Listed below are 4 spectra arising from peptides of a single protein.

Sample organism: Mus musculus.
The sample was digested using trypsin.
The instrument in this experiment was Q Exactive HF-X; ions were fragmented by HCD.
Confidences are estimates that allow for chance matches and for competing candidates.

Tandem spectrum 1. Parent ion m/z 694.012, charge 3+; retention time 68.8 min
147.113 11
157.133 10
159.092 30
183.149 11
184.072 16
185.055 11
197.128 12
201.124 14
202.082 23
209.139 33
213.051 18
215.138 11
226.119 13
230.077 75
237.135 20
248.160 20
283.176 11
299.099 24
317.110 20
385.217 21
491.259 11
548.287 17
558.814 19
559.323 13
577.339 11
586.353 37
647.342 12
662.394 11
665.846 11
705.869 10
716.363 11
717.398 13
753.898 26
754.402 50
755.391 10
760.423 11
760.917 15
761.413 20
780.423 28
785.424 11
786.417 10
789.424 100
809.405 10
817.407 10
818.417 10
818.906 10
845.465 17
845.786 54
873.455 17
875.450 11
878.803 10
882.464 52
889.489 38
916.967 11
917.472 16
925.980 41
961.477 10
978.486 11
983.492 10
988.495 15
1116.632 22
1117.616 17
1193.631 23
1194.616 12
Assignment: NDSWGSFDLRAAIVYHTK (high, 99%)
Assigned peaks: {"y1": 147.113, "imm W": 159.092, "a2": 202.082, "b2-NH3": 213.051, "b2": 230.077, "y2": 248.160, "b3-H2O": 299.099, "b3": 317.110, "y3": 385.217, "y4": 548.287, "y10-H2O 2+": 577.339, "y10 2+": 586.353, "y12 2+": 717.398, "y13 2+": 760.917, "y13 2+ isotope": 761.413, "y14-H2O 2+": 780.423, "y14 2+": 789.424, "y15-H2O 2+": 873.455, "y15 2+": 882.464, "y16-H2O 2+": 916.967, "y16-NH3 2+": 917.472, "y16 2+": 925.980, "y17 2+": 983.492}

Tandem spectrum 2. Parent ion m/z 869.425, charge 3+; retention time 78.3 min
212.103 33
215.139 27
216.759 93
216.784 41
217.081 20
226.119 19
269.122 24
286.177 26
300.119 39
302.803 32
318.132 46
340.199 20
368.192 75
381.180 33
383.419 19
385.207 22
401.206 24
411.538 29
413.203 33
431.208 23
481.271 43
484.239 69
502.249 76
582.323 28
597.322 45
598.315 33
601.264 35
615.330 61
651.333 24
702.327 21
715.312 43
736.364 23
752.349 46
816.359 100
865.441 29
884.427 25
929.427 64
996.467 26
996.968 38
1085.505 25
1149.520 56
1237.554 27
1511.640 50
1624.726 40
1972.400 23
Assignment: TDTIAIPNGVITSSSGYITNGYM[Oxidation]SK (high, 99%)
Assigned peaks: {"int. PN": 212.103, "int. TI": 215.139, "b2": 217.081, "int. PNG": 269.122, "int. TIA": 286.177, "b3-H2O": 300.119, "b3": 318.132, "int. PNGV": 368.192, "y3": 381.180, "b4-H2O": 413.203, "b4": 431.208, "b5-H2O": 484.239, "b5": 502.249, "int. PNGVIT": 582.323, "b6-H2O": 597.322, "y5": 601.264, "b6": 615.330, "y6": 715.312, "y7": 816.359, "b9-H2O": 865.441, "y8": 929.427, "y19 2+": 996.467, "y19 2+ isotope": 996.968, "y10": 1149.520, "y14": 1511.640, "y15": 1624.726}

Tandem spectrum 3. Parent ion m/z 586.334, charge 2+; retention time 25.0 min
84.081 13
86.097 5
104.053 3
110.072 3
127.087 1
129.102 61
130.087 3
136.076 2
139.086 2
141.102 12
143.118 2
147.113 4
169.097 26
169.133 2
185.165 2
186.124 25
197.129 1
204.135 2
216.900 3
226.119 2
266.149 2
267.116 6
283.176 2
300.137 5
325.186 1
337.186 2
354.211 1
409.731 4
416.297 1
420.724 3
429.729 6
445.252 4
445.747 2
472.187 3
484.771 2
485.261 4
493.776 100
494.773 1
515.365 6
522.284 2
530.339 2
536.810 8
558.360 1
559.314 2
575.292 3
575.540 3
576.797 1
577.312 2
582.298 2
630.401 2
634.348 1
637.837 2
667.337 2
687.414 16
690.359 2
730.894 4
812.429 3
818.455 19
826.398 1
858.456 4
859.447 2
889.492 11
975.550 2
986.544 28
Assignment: GKPAMGDVLRK (high, 99%)
Assigned peaks: {"imm K-NH3": 84.081, "imm L/I": 86.097, "imm M": 104.053, "y1-H2O": 129.102, "y1-NH3": 130.087, "y1": 147.113, "b2-NH3": 169.097, "b2": 186.124, "b3-NH3": 266.149, "b3": 283.176, "int. PAM": 300.137, "b4-NH3": 337.186, "b4": 354.211, "y7 2+": 409.731, "y3": 416.297, "y8 2+": 445.252, "int. PAMGD": 472.187, "y9-H2O 2+": 484.771, "y9 2+": 493.776, "y4": 515.365, "y6": 687.414, "y7": 818.455, "y8": 889.492, "y9": 986.544}

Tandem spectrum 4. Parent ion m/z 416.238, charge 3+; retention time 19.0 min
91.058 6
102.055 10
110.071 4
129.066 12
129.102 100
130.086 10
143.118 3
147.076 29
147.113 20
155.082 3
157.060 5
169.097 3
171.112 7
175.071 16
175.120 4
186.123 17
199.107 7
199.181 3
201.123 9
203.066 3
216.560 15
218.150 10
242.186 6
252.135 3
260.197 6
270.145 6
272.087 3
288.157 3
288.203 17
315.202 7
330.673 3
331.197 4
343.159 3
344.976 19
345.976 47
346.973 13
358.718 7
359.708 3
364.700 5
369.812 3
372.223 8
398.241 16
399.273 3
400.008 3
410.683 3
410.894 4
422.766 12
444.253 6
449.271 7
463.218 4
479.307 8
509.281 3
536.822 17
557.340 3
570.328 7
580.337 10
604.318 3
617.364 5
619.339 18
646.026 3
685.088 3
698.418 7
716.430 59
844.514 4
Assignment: SSDIKPGLSSKK (high, 99%)
Assigned peaks: {"y1-H2O": 129.102, "y1-NH3": 130.086, "a2": 147.076, "y1": 147.113, "b2-H2O": 157.060, "b2": 175.071, "int. LSS-H2O": 270.145, "b3-H2O": 272.087, "int. LSS": 288.157, "y7 2+": 358.718, "y8 2+": 422.766, "y4": 449.271, "y9 2+": 479.307, "y10 2+": 536.822, "int. PGLSSK": 570.328, "y11 2+": 580.337, "y7-H2O": 698.418, "y7": 716.430}

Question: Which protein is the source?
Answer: FMR1-interacting protein NUFIP2 (Nufip2, Q5F2E7).

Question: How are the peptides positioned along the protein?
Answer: TDTIAIPNGVITSSSGYITNGYMSK (182-206), GKPAMGDVLRK (292-302), SSDIKPGLSSKK (303-314), NDSWGSFDLRAAIVYHTK (647-664).

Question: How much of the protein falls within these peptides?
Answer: 10% coverage, from 66 of 692 residues.